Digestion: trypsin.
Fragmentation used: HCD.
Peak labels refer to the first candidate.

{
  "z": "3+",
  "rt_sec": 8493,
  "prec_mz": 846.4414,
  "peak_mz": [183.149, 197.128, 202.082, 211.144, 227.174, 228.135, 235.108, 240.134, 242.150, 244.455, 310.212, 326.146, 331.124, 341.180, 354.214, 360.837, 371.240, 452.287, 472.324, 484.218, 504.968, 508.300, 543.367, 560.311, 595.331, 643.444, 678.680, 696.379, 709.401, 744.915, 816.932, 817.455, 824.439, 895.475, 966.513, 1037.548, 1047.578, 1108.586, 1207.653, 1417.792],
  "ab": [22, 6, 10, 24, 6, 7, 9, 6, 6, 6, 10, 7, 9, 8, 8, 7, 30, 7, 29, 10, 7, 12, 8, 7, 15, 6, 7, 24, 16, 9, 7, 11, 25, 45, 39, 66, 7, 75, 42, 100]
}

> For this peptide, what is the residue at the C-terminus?
Arginine (R)

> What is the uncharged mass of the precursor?
Subtract 1.00728 from the m/z and multiply the result by 3: 2536.302 Da.

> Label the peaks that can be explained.
183.15 internal PI-CO
197.13 internal PV
202.08 internal SN
211.14 internal PI
228.14 internal GLG
235.11 internal FS
242.15 internal VAA
310.21 internal PIV
326.15 internal TSH
331.12 internal SNE
354.21 y3-NH3+
371.24 y3+
452.29 internal PIVAA
508.30 y4+
595.33 y5+
696.38 y6+
709.40 y14++
744.92 y15++
824.44 y7+
895.48 y8+
966.51 y9+
1037.55 y10+
1108.59 y11+
1207.65 y12+
1417.79 y14+

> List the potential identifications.
GLFSNESGLGSAPIVAAAAQTSHPVR
Confidence: very high, 99%

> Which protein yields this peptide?
Sodium:alanine symporter family protein (CT0822, Q8KE68), residues 269 to 294.

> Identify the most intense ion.
m/z 1417.792 is due to y14+, that is, the last 14 residues (PIVAAAAQTSHPVR), charge 1+.

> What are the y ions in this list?
y3, y4, y5, y6, y7, y8, y9, y10, y11, y12, y14 and y15.

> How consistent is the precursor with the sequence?
A theoretical m/z of 846.4417 puts the error at -0.4 ppm.